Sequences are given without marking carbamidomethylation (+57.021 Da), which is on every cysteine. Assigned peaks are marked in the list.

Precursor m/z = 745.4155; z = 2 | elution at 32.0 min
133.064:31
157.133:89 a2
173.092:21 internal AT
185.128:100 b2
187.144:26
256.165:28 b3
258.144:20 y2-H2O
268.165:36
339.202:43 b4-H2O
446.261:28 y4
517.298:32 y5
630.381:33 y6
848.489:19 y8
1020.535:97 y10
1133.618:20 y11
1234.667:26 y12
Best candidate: ALATLGDAFLAGIEK
Probability: 99%
PTMs: none
Elemental formula: C68H112N16O21
Calculated mass: 1488.8188 Da
Explained intensity: 86%
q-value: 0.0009
Measured neutral mass: 1488.816 Da

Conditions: Sample conditions: material: biological traces on historical clothing; extract: SDS-PAGE single band, trypsin digest. The protein sample was treated with trypsin for digestion. Data acquired on Orbitrap Astral.